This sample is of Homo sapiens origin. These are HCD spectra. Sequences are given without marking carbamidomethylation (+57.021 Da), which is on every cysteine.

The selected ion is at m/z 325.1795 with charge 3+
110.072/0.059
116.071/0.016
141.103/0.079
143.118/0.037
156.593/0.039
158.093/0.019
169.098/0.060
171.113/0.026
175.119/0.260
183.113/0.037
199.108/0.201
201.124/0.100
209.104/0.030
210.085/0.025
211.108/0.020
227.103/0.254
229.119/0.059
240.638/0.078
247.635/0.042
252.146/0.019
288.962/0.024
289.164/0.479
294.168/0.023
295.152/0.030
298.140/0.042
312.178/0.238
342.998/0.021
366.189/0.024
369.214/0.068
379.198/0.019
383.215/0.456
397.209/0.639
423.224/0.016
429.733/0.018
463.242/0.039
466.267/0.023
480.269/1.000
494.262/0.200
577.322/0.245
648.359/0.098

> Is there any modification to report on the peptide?
Modifications to report: none.

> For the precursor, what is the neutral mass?
Mass (neutral) 972.517 Da, computed as (m/z − 1.00728) × 3.

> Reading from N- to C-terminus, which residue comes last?
Arginine, R.

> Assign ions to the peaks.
{"480.269": "y4", "397.209": "b4", "289.164": "y5(2+)", "383.215": "y3", "175.119": "y1", "227.103": "b2", "577.322": "y5", "312.178": "y2", "199.108": "a2", "494.262": "b5", "201.124": "int. EV-28", "648.359": "y6", "141.103": "int. AP-28", "240.638": "y4(2+)", "369.214": "a4", "169.098": "int. AP", "110.072": "Imm-H", "229.119": "int. EV", "463.242": "y4-17", "156.593": "y2(2+)", "143.118": "int. VA-28", "209.104": "int. AH", "295.152": "y2-17", "171.113": "int. VA", "366.189": "y3-17", "466.267": "a5", "294.168": "y2-18", "211.108": "int. EV-18", "379.198": "b4-18", "158.093": "y1-17", "429.733": "y8-18(2+)"}

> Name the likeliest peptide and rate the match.
1) PEVAPPAHR [secure]

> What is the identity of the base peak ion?
m/z 480.269 is identified as y4, representing the last 4 residues (PAHR), charge 1+.

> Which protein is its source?
Smad nuclear-interacting protein 1 (SNIP1, Q8TAD8), residues 36 to 44.

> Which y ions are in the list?
y1, y2, y3, y4, y5 and y6.

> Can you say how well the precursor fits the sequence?
With a calculated m/z of 325.1786, the error comes to +2.6 ppm.